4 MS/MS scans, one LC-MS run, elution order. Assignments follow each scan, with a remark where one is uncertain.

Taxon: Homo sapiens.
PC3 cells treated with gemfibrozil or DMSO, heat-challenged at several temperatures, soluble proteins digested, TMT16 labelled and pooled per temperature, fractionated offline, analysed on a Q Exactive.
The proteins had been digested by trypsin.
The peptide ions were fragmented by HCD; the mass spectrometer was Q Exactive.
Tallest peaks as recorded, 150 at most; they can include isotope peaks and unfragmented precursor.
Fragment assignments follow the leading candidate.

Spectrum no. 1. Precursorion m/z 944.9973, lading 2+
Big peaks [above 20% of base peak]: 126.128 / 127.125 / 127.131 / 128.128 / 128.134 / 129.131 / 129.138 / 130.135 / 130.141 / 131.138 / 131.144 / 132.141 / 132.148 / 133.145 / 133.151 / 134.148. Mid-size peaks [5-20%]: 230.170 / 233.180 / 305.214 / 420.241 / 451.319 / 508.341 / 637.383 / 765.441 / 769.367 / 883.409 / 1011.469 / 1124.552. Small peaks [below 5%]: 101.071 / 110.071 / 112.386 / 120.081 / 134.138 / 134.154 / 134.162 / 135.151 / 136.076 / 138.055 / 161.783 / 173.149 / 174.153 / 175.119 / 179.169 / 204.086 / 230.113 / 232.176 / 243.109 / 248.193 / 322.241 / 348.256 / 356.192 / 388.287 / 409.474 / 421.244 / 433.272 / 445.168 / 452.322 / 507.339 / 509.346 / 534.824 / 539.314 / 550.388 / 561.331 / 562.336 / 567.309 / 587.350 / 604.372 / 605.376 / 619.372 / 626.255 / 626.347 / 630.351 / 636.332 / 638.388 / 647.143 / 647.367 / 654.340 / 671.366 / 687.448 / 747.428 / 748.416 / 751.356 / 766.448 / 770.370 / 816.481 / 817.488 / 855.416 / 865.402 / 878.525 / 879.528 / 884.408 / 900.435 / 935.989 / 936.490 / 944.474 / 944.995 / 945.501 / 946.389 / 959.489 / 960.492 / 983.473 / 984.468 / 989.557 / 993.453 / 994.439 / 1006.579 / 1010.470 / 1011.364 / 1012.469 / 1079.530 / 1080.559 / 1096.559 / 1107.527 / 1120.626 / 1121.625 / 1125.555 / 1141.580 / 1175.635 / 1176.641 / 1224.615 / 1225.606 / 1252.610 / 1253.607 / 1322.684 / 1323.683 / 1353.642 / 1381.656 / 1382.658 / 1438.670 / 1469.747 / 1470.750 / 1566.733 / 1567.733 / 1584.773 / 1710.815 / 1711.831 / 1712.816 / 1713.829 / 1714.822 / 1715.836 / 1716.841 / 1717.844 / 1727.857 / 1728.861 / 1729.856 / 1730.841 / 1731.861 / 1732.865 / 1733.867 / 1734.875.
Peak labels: 101.071 = immonium Q | 120.081 = immonium F | 126.128 = reporter | 127.125 = reporter | 127.131 = reporter | 128.128 = reporter | 128.134 = reporter | 129.131 = reporter | 129.138 = reporter | 130.135 = reporter | 130.141 = reporter | 131.138 = reporter | 131.144 = reporter | 132.141 = reporter | 132.148 = reporter | 133.145 = reporter | 133.151 = reporter | 134.148 = reporter | 134.154 = reporter | 135.151 = reporter | 243.109 = int(NQ) | 305.214 = cleaved tag | 356.192 = int(NQL) | 420.241 = b1 | 421.244 = b1+i | 445.168 = int(SDNQ) | 451.319 = y1 | 452.322 = y1+i | 508.341 = y2 | 509.346 = y2+i | 539.314 = a2 | 567.309 = b2 | 619.372 = y3-H2O | 626.347 = a3 | 636.332 = b3-H2O | 637.383 = y3 | 638.388 = y3+i | 654.340 = b3 | 747.428 = y4-H2O | 748.416 = y4-NH3 | 751.356 = b4-H2O | 765.441 = y4 | 766.448 = y4+i | 769.367 = b4 | 770.370 = b4+i | 855.416 = a5 | 865.402 = b5-H2O | 878.525 = y5 | 879.528 = y5+i | 883.409 = b5 | 884.408 = b5+i | 935.989 = precursor-H2O(2+) | 936.490 = precursor-NH3(2+) | 944.995 = precursor(2+) | 945.501 = precursor(2+)+i | 983.473 = a6 | 984.468 = a6+i | 989.557 = y6-NH3 | 993.453 = b6-H2O | 994.439 = b6-NH3 | 1006.579 = y6 | 1011.469 = b6 | 1012.469 = b6+i | 1096.559 = a7 | 1107.527 = b7-NH3 | 1120.626 = y7 | 1121.625 = y7+i | 1124.552 = b7 | 1125.555 = b7+i | 1224.615 = a8 | 1252.610 = b8 | 1253.607 = b8+i | 1322.684 = y9 | 1323.683 = y9+i | 1381.656 = b9 | 1382.658 = b9+i | 1438.670 = b10 | 1469.747 = y10 | 1470.750 = y10+i
Shortlist:
  [+304.2071]-N[+0.9840]FSDNQLQEGK[+304.2071] | 99%
Modifications: a TMTpro tag on the N-terminus, deamidation on N1 and a TMTpro tag on K11
Calculated mass: 1887.9824 Da
Mass error: -1.2 ppm
Taxon: Homo sapiens

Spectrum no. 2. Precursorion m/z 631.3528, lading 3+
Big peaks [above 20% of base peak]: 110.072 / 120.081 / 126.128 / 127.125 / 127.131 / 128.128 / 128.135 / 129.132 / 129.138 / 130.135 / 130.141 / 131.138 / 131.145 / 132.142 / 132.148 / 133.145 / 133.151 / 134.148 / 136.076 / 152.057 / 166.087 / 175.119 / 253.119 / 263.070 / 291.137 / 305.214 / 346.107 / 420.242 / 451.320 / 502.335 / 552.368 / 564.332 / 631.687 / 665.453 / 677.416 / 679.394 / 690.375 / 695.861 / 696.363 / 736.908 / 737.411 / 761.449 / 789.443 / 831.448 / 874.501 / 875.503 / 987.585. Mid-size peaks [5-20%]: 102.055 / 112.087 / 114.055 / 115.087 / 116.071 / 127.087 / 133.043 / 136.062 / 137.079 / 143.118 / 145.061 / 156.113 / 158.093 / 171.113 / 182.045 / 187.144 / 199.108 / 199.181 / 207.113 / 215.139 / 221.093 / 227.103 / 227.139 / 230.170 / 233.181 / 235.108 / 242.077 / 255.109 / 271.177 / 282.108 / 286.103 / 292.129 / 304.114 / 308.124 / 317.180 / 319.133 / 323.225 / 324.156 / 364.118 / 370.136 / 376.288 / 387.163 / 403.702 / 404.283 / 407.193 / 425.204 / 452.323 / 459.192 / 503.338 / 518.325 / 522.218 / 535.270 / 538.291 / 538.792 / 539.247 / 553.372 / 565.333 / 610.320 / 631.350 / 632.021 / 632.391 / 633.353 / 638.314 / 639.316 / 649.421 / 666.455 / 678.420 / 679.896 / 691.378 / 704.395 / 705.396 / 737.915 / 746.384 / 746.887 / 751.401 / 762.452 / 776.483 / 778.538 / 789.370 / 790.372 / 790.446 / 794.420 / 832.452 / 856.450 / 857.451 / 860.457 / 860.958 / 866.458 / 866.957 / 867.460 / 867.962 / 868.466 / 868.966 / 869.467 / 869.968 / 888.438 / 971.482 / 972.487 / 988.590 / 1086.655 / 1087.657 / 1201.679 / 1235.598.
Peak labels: 112.087 = immonium R-NH3 | 126.128 = reporter | 127.125 = reporter | 127.131 = reporter | 128.128 = reporter | 128.135 = reporter | 129.132 = reporter | 129.138 = reporter | 130.135 = reporter | 130.141 = reporter | 131.138 = reporter | 131.145 = reporter | 132.142 = reporter | 132.148 = reporter | 133.145 = reporter | 133.151 = reporter | 134.148 = reporter | 158.093 = y1-NH3 | 175.119 = y1 | 271.177 = y2-NH3 | 286.103 = int(SDT-H2O) | 304.114 = int(SDT) | 305.214 = cleaved tag | 387.163 = int(DRD) | 403.702 = b4(2+) | 420.242 = b1 | 502.335 = y4 | 503.338 = y4+i | 535.270 = b2 | 538.291 = b7(2+) | 538.792 = b7(2+)+i | 631.350 = precursor(3+) | 631.687 = precursor(3+)+i | 632.021 = precursor(3+)+2i | 679.394 = y12(2+) | 679.896 = y12(2+)+i | 695.861 = b10(2+) | 696.363 = b10(2+)+i | 704.395 = y6 | 705.396 = y6+i | 736.908 = y13(2+) | 737.411 = y13(2+)+i | 737.915 = y13(2+)+2i | 746.384 = b11(2+) | 746.887 = b11(2+)+i | 789.370 = b4-NH3 | 790.372 = b4-NH3+i | 794.420 = b12-NH3(2+) | 874.501 = y8 | 875.503 = y8+i | 888.438 = b5-NH3 | 987.585 = y9 | 988.590 = y9+i | 1086.655 = y10 | 1087.657 = y10+i | 1201.679 = y11
Shortlist:
  [+304.2071]-N[+0.9840]DRDVLGISDTLIR | 99%
Modifications: a TMTpro tag on the N-terminus and deamidation on N1
Calculated mass: 1891.0335 Da
Mass error: +1.6 ppm
Taxon: Homo sapiens

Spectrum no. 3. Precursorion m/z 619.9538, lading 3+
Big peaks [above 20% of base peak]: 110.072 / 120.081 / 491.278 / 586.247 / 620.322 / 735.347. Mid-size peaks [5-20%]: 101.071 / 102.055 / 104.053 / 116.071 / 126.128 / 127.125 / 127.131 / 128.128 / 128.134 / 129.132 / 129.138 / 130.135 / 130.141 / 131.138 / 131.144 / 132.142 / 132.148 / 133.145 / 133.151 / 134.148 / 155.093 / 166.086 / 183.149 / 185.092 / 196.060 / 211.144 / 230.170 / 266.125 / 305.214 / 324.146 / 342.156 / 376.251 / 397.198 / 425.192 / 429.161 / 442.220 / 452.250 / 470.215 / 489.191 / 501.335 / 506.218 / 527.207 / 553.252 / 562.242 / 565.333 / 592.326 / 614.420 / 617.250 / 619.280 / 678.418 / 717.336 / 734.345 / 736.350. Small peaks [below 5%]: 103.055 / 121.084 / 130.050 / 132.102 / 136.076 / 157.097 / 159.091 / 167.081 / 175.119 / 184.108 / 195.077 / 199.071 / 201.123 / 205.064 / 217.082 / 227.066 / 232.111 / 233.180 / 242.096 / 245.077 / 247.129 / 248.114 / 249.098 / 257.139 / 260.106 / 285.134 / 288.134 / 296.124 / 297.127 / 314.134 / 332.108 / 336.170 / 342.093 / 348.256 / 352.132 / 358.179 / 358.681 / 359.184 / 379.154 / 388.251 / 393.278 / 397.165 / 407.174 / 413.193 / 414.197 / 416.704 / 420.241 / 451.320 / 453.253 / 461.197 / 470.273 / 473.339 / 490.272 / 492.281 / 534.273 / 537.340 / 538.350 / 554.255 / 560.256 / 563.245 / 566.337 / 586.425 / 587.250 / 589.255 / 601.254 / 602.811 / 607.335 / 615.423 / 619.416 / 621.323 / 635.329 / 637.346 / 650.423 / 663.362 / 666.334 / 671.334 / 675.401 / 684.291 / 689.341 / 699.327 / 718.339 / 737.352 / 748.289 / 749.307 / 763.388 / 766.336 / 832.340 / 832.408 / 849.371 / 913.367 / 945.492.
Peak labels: 101.071 = immonium Q | 102.055 = immonium E | 104.053 = immonium M | 110.072 = immonium H | 120.081 = immonium F | 121.084 = immonium F+i | 126.128 = reporter | 127.125 = reporter | 127.131 = reporter | 128.128 = reporter | 128.134 = reporter | 129.132 = reporter | 129.138 = reporter | 130.135 = reporter | 130.141 = reporter | 131.138 = reporter | 131.144 = reporter | 132.142 = reporter | 132.148 = reporter | 133.145 = reporter | 133.151 = reporter | 134.148 = reporter | 166.086 = y1 | 183.149 = int(PI-CO) | 205.064 = int(M[+15.9949]G) | 211.144 = int(PI) | 217.082 = int(DE-CO) | 227.066 = int(DE-H2O) | 232.111 = int(QM-CO) | 245.077 = int(DE) | 257.139 = int(FH-CO) | 260.106 = int(QM) | 266.125 = int(HQ) | 285.134 = int(FH) | 305.214 = cleaved tag | 342.156 = int(GFH) | 348.256 = a1 | 352.132 = int(M[+15.9949]GF) | 358.179 = int(PIM[+15.9949]) | 376.251 = b1 | 397.165 = int(HQM) | 407.174 = y3-H2O | 413.193 = int(FHQ) | 470.215 = int(GFHQ) | 489.191 = int(M[+15.9949]GFH) | 491.278 = b2 | 492.281 = b2+i | 562.242 = y4 | 563.245 = y4+i | 592.326 = a3 | 684.291 = y11(2+) | 699.327 = int(PIM[+15.9949]GFH) | 717.336 = b10(2+) | 735.347 = b4 | 736.350 = b4+i | 737.352 = b4+2i | 749.307 = y6-NH3 | 766.336 = y6 | 832.408 = b5 | 849.371 = y7-CH4SO | 913.367 = y7 | 945.492 = b6
Shortlist:
  [+304.2071]-ADEDPIM[+15.9949]GFHQMF | 99%
Modifications: a TMTpro tag on the N-terminus and oxidation on M7
Calculated mass: 1856.8398 Da
Mass error: -0.1 ppm
Taxon: Homo sapiens

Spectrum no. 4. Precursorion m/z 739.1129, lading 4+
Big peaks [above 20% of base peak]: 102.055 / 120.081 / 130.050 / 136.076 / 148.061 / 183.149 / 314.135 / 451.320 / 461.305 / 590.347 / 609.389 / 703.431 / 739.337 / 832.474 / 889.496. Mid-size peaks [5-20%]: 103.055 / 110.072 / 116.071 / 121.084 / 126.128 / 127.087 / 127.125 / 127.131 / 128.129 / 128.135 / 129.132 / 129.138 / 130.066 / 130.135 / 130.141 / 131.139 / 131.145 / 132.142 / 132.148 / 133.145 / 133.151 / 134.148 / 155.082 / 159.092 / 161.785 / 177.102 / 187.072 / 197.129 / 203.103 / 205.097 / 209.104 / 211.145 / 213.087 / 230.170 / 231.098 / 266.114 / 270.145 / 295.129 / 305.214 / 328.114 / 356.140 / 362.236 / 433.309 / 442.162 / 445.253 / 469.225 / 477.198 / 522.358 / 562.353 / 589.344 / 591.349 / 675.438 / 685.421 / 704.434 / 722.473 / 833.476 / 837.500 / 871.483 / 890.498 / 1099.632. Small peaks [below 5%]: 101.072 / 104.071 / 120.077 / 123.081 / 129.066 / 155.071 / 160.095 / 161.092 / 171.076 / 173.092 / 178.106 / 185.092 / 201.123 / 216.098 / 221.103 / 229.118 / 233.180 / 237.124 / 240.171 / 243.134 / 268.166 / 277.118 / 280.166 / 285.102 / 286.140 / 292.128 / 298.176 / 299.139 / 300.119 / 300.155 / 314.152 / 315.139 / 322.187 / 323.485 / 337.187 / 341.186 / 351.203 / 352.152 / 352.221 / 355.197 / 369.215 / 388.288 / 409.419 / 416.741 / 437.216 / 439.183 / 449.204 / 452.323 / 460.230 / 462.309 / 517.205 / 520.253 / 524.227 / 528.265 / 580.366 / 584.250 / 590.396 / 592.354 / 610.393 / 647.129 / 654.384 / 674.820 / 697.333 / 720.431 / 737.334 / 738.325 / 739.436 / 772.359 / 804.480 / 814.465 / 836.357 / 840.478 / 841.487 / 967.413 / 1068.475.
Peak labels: 102.055 = immonium E | 110.072 = immonium H | 120.081 = immonium F | 121.084 = immonium F+i | 126.128 = reporter | 127.087 = int(GP-CO) | 127.125 = reporter | 127.131 = reporter | 128.129 = reporter | 128.135 = reporter | 129.132 = reporter | 129.138 = reporter | 130.050 = y1-H2O | 130.135 = reporter | 130.141 = reporter | 131.139 = reporter | 131.145 = reporter | 132.142 = reporter | 132.148 = reporter | 133.145 = reporter | 133.151 = reporter | 134.148 = reporter | 148.061 = y1 | 155.082 = int(GP) | 159.092 = immonium W | 160.095 = immonium W+i | 177.102 = int(GF-CO) | 178.106 = int(GF-CO)+i | 183.149 = int(PL-CO) | 187.072 = int(EG) | 201.123 = int(LS) | 203.103 = int(TE-CO) | 205.097 = int(GF) | 209.104 = int(AH) | 211.145 = int(PL) | 213.087 = int(TE-H2O) | 216.098 = int(TN) | 229.118 = int(VE) | 231.098 = int(TE) | 243.134 = int(EI) | 268.166 = int(GPL) | 277.118 = y2-H2O | 280.166 = int(PLS-H2O) | 285.102 = int(HM[+15.9949]) | 292.128 = int(SGF) | 295.129 = y2 | 298.176 = int(PLS) | 300.155 = int(IEG) | 305.214 = cleaved tag | 322.187 = int(IAH) | 352.152 = y3 | 355.197 = int(GPLS) | 356.140 = int(AHM[+15.9949]) | 362.236 = b1 | 433.309 = a2 | 437.216 = int(DIAH) | 439.183 = y4 | 461.305 = b2 | 462.309 = b2+i | 469.225 = int(IAHM[+15.9949]) | 517.205 = int(TNWD) | 528.265 = int(PLSTE) | 562.353 = a3 | 590.347 = b3 | 591.349 = b3+i | 592.354 = b3+2i | 675.438 = a4 | 685.421 = b4-H2O | 703.431 = b4 | 704.434 = b4+i | 772.359 = y7-CH4SO | 804.480 = a5 | 814.465 = b5-H2O | 832.474 = b5 | 833.476 = b5+i | 836.357 = y7 | 871.483 = b6-H2O | 889.496 = b6 | 890.498 = b6+i | 1099.632 = b8
Shortlist:
  [+304.2071]-GVEIEGPLSTETNWDIAHM[+15.9949]ISGFE via the M+1 peak | 80%
  [+304.2071]-GVEIEGPLSTETNW[+15.9949]DIAHMISGFE via the M+1 peak | 10%
Taxon: Homo sapiens